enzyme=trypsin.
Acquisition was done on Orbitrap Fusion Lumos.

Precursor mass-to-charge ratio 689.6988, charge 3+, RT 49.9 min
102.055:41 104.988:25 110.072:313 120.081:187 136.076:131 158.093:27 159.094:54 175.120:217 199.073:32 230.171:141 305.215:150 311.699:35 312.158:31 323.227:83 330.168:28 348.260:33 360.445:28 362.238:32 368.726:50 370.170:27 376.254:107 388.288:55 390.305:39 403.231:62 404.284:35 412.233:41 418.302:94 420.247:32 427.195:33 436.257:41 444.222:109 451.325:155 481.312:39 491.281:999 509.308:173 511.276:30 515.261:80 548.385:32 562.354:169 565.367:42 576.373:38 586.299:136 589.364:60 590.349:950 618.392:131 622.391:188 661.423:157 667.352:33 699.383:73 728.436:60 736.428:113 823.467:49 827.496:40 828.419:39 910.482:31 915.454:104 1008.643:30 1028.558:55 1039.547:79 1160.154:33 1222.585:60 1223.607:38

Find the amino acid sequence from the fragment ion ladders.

The neutral mass is 2066.075 Da for the 3+ precursor at m/z 689.6988.

The y-ion series, read from the C-terminus, with a start of 19.018 (water plus a proton):
y1 175.120: +156.102 = R
y 444.222: +269.102 = a stretch that the mass alone does not identify
y 515.261: +71.039 = A
y 586.299: +71.038 = A
y 699.383: +113.084 = L/I
y 828.419: +129.036 = E
y 915.454: +87.035 = S
From the last y ion to the intact peptide (MH+): 1151.63 = a stretch that the mass alone does not identify

b-ion ladder, read starting at the N-terminus, from a single proton (1.007):
b1 362.238: +361.231 = G with the terminal +304.21
b2 509.308: +147.070 = F
b3 622.391: +113.083 = L/I
b4 736.428: +114.037 = N
b5 823.467: +87.039 = S
b7 1039.547: +216.080 = tentatively D + T, or E + S, order unknown

Between the cleavages of b 1039.547 and y 915.454, by the precursor mass: 113.09 = L/I

From these steps alone: [+304.2071]-GFLNS<216.080>LSELAA<269.102>R. Any L could be I.

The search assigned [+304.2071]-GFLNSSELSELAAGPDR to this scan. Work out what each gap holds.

SE weighs 216.075, for the gap of 216.080.
GPD weighs 269.101, for the gap of 269.102.
Its calculated mass is 2066.060 Da, and the precursor gives 2066.075.

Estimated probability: 0.99
Annotation:
m/z 175.120: y1
m/z 444.222: y4
m/z 515.261: y5
m/z 586.299: y6
m/z 699.383: y7
m/z 828.419: y8
m/z 915.454: y9
m/z 362.238: b1
m/z 509.308: b2
m/z 622.391: b3
m/z 736.428: b4
m/z 823.467: b5
m/z 1039.547: b7
m/z 158.093: y1-NH3
m/z 370.170: y3-NH3
m/z 427.195: y4-NH3
m/z 481.312: a2
m/z 312.158: SEL-H2O internal
m/z 330.168: SEL internal
m/z 102.055: immonium E
m/z 120.081: immonium F
m/z 305.215: tag ion